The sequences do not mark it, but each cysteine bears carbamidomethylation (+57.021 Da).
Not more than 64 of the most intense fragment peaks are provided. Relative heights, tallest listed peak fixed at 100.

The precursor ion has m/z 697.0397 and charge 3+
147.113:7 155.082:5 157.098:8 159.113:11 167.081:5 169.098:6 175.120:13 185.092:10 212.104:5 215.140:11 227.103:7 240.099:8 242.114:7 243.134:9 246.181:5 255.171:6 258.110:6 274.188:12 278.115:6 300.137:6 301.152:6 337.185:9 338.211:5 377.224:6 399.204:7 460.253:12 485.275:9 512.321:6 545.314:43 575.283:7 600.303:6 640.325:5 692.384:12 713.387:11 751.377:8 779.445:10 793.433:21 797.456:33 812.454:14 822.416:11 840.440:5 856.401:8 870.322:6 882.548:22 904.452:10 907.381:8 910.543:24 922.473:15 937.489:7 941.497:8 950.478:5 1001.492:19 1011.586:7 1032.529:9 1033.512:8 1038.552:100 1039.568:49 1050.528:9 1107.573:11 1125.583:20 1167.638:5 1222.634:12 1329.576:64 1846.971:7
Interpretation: IELRPTSIEQETFPAMVK (very high, 99%)
Mods: none; Formula: C93H153N23O29S; Error: +2.3 ppm; Explained intensity: 42%; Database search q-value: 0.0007; From protein: Mannose-1-phosphate guanyltransferase (SMACR_07928, A0A8S8ZBS7); Position in protein: 187-204; Order not fixed by the main ion series: I1-E2, L3-R4, P5-S7, P14-A15
Identified fragments:
y1 147.113
y2 246.181
y3 377.224
y5 545.314
y6 692.384
y7 793.433
y8 922.473
y9 1050.528
y16 1846.971
b2 243.134
b4 512.321
b7 797.456
b8 910.543
b9 1039.568
b10 1167.638
y8-H2O 904.452
y9-H2O 1032.529
y9-NH3 1033.512
b3-H2O 338.211
b7-H2O 779.445
b11-NH3^2 640.325
a2 215.140
a8 882.548
a9 1011.586
internal-PAM 300.137
internal-PAMV 399.204

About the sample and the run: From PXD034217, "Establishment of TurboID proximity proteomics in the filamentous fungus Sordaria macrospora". Sampled organism(s): Sordaria macrospora. Sample details: material: mycelium; medium: Sordaria Westergaard's medium with 50 nM biotin and 40 mg/L arginine; time: 4 days growth; treatment: biotin boost 10 µM, 30 min; extract: biotin affinity purification (Strep-Tactin). The proteins had been digested by trypsin. Instrument: Q Exactive HF. Fragment peaks have been charge-reduced to 1+ wherever their charge could be determined.